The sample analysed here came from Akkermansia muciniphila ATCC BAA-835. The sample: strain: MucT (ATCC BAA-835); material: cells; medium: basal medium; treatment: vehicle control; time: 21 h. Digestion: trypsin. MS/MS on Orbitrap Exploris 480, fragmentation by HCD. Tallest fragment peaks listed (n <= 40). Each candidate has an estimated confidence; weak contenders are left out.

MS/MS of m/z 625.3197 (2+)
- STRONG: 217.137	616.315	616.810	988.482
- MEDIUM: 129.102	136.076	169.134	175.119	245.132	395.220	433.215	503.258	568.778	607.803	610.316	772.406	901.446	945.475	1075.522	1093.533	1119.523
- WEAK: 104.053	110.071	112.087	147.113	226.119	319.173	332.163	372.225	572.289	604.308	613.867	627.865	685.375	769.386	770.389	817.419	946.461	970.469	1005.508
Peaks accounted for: y1 +R 175.119 | y3 +SG 319.173 | y4 +N 433.215 | y7(2+) +SLR 395.220 | y9 +SE 1005.508 | y9(2+) 503.258 | y10(2+) +M 568.778 | b2 +LM 245.132 | b3 +S 332.163 | b7 817.419 | b10 +NSG 1075.522 | y5-NH3 572.289 | y6-NH3 685.375 | y7-NH3 772.406 | y8-NH3 901.446 | y9-NH3 988.482 | y10-NH3 1119.523 | a2 217.137 | precursor-H2O(2+) 616.315 | precursor-NH3(2+) 616.810 | immonium M 104.053 | immonium R-NH3 112.087
Rank 1: LMSESLRNSGR (almost certain)
Elemental formula: C49H88N18O18S | Error: +0.3 ppm | Backbone bonds with an ion: 7 of 10 | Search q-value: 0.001 | Protein match: succinate dehydrogenase (Amuc_0985, B2UQS9) | Protein's organism: Akkermansia muciniphila | Cleavage: one end was not made by the enzyme | Order not fixed by the main ion series: S5-R7, S9-G10